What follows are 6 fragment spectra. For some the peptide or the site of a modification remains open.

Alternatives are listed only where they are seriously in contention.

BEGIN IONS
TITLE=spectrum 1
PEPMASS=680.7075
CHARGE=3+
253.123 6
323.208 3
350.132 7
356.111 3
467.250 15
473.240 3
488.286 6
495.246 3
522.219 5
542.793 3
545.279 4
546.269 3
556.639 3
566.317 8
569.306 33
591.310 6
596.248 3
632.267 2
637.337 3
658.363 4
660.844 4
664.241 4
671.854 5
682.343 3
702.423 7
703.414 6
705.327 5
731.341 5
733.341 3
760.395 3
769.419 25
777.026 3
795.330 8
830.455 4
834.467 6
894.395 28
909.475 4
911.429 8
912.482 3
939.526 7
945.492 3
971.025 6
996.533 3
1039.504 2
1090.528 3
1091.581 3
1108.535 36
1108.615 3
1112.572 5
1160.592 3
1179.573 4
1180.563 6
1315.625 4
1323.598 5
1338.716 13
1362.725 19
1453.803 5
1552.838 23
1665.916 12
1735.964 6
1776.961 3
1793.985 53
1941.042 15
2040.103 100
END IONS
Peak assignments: 488.286 b5, 542.793 b11-NH3²⁺, 569.306 y5, 660.844 y14-H2O²⁺, 702.423 b6, 769.419 y7, 939.526 y9, 971.025 y19²⁺, 1338.716 y14, 1453.803 b15-H2O, 1552.838 y15, 1665.916 y16, 1776.961 y18-NH3, 1793.985 y18, 1941.042 y19, 2040.103 parent
Candidate: VFGALK(+86.04)GAVDGGLSIPHSTK
Posterior probability: 40%
Close rivals: -

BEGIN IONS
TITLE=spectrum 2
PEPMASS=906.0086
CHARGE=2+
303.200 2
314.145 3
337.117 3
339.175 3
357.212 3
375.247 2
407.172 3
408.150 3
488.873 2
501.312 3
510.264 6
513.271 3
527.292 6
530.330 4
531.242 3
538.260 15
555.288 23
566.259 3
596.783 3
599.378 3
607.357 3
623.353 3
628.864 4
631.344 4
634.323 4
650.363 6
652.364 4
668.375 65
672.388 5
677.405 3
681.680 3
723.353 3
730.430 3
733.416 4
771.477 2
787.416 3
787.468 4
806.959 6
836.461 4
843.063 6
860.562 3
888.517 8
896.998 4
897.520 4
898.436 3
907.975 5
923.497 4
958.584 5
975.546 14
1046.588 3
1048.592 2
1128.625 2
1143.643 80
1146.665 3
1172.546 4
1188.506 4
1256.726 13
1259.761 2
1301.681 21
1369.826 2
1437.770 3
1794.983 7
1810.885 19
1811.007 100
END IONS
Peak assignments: 303.200 y3, 314.145 int. AQN, 357.212 y4-NH3, 527.292 a6, 538.260 b6-NH3, 555.288 b6, 628.864 y13²⁺, 650.363 b7-H2O, 668.375 b7, 733.416 y15-H2O²⁺, 787.468 y8, 836.461 b9, 888.517 y9, 896.998 parent-H2O²⁺, 923.497 b10, 975.546 y10, 1046.588 y11, 1143.643 y12, 1256.726 y13, 1369.826 y14, 1437.770 b15, 1811.007 parent
Candidate: GAAQNIIPASTGAAK(+86.04)AVGK
Posterior probability: 80%
Close rivals: GAAQNIIPASTGAAKAVGK(+86.04), probability 5%
Localization is not certain.

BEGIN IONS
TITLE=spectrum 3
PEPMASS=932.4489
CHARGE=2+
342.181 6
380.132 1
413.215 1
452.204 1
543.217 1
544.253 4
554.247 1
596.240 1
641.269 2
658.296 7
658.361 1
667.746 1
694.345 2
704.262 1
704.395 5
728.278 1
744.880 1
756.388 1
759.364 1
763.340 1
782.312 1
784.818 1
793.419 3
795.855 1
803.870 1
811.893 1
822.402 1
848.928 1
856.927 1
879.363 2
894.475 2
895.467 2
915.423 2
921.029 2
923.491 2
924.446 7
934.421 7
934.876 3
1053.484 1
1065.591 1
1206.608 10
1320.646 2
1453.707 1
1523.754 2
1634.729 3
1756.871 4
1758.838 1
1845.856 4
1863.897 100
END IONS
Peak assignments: 342.181 b3, 413.215 b4, 544.253 b5, 641.269 b6-NH3, 658.296 b6, 694.345 y5, 793.419 y6, 894.475 y7, 1053.484 b10-H2O, 1206.608 y10, 1320.646 y11, 1863.897 parent
Candidate: NQVAMNPTNTVFDAK(+58.01)R
Posterior probability: 35%
Close rivals: -

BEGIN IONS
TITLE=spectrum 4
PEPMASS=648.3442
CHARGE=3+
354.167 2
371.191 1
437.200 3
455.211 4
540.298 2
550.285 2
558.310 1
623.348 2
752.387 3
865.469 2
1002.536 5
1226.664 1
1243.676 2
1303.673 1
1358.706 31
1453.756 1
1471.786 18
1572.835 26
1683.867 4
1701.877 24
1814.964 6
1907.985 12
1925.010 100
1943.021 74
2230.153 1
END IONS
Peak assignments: 354.167 b3-NH3, 371.191 b3, 455.211 b4-NH3, 558.310 y8²⁺, 623.348 y4, 752.387 y5, 865.469 y6, 1002.536 y7, 1226.664 y9-NH3, 1243.676 y9, 1358.706 y10, 1471.786 y11, 1572.835 y12, 1683.867 y13-H2O, 1701.877 y13, 1814.964 y14, 1943.021 parent
Candidate: QLETIDQLHLEYAK(+86.04)R
Posterior probability: 85%
Close rivals: -
Modified residues: hydroxyisobutyrylation on K14; Elemental formula: C86H139N23O28; Precursor error: -2.7 ppm; Backbone bonds with an ion: 11 of 14; Order not shown by the fragments: Y12-R15

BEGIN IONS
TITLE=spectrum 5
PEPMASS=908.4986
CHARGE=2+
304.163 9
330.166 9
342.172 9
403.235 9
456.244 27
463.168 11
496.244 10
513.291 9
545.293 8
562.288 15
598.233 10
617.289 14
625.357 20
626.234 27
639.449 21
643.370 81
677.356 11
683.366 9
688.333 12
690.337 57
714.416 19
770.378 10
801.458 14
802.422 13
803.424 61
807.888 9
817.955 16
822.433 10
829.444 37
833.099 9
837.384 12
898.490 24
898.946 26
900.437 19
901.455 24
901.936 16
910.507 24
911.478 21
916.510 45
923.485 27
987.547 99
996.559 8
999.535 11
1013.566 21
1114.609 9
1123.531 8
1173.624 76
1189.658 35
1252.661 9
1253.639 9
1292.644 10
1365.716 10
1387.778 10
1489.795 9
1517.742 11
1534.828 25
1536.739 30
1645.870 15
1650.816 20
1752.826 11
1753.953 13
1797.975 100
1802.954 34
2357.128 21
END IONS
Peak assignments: 330.166 int. LDT, 562.288 y5, 617.289 int. DTK(+86.04)W, 625.357 b5-H2O, 643.370 b5, 683.366 b11-H2O²⁺, 690.337 y6, 802.422 y13²⁺, 803.424 y7, 829.444 b6, 898.490 y8-H2O, 916.510 y8, 987.547 y9, 1013.566 b8, 1173.624 y10
Candidate: VLDTK(+86.04)WALLQEQGTK
Posterior probability: 90%
Close rivals: -
Modified residues: hydroxyisobutyrylation on K5; Elemental formula: C82H134N20O26; Precursor error: +2.7 ppm; Backbone bonds with an ion: 7 of 14; Order not shown by the fragments: V1-L2, D3-K5, E11-K15

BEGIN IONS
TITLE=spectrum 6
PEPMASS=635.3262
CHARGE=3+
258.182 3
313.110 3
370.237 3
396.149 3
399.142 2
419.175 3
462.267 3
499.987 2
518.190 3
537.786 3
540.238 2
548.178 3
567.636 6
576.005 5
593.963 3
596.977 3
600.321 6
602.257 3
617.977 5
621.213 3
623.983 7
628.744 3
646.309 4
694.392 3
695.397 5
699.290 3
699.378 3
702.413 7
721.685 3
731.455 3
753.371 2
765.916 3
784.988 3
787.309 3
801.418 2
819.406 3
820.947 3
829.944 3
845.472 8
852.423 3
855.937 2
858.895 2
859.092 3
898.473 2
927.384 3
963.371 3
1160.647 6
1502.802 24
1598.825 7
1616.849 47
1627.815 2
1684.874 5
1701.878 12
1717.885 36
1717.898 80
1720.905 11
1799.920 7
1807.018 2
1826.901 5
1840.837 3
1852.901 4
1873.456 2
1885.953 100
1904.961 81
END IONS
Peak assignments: 258.182 y2-NH3, 694.392 y12²⁺, 845.472 y8, 1160.647 y10, 1502.802 y13, 1598.825 y14-H2O, 1616.849 y14, 1717.898 y15
Candidate: DATNDQVTK(+86.04)DAAEAIKK
Posterior probability: 35%
Close rivals: -

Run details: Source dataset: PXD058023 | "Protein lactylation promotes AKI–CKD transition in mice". Organism of origin: Mus musculus. For digestion, trypsin was used. MS instrument: timsTOF Pro. Processing: isotope clusters collapsed and converted to charge 1; other peaks left as measured.